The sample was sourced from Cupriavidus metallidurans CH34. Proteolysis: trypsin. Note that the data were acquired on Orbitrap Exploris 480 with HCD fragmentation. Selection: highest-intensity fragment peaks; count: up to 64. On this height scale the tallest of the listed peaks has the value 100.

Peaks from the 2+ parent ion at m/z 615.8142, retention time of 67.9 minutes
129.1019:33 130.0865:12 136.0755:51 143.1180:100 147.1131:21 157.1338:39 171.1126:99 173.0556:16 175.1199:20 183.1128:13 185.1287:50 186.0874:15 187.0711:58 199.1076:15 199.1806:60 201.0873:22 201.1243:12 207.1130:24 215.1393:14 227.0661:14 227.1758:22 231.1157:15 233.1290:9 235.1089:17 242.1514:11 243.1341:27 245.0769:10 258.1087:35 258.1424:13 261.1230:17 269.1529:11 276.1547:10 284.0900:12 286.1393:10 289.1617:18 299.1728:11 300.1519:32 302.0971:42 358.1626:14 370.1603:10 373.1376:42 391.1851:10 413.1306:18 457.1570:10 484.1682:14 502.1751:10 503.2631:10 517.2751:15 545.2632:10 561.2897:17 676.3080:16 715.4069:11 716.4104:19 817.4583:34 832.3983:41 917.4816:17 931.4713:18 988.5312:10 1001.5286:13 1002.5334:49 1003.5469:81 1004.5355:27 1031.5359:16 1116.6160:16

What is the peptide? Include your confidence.
GLEVGVDGLDEK - 99%

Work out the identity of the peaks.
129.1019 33 y1-H2O
130.0865 12 y1-NH3
136.0755 51 ?
143.1180 100 a2
147.1131 21 y1
157.1338 39 ?
171.1126 99 b2
173.0556 16 ?
175.1199 20 ?
183.1128 13 ?
185.1287 50 ?
186.0874 15 ?
187.0711 58 ?
199.1076 15 ?
199.1806 60 ?
201.0873 22 ?
201.1243 12 ?
207.1130 24 ?
215.1393 14 ?
227.0661 14 ?
227.1758 22 ?
231.1157 15 ?
233.1290 9 ?
235.1089 17 ?
242.1514 11 ?
243.1341 27 ?
245.0769 10 ?
258.1087 35 ?
258.1424 13 y2-H2O
261.1230 17 ?
269.1529 11 ?
276.1547 10 y2
284.0900 12 ?
286.1393 10 int. EVG
289.1617 18 ?
299.1728 11 ?
300.1519 32 b3
302.0971 42 ?
358.1626 14 int. LDE
370.1603 10 ?
373.1376 42 ?
391.1851 10 y3
413.1306 18 ?
457.1570 10 ?
484.1682 14 ?
502.1751 10 ?
503.2631 10 ?
517.2751 15 ?
545.2632 10 ?
561.2897 17 y5
676.3080 16 y6
715.4069 11 ?
716.4104 19 ?
817.4583 34 ?
832.3983 41 y8
917.4816 17 ?
931.4713 18 y9
988.5312 10 ?
1001.5286 13 ?
1002.5334 49 ?
1003.5469 81 ?
1004.5355 27 ?
1031.5359 16 ?
1116.6160 16 ?

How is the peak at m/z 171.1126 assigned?
m/z 171.1126 is identified as b2, representing the first 2 residues (GL), charge 1+.

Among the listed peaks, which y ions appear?
y1, y2, y3, y5, y6, y8 and y9.

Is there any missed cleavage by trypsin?
None were missed.

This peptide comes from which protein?
Carbamoyl phosphate synthase large chain (carB, Q1LLA4), residues 408 to 419.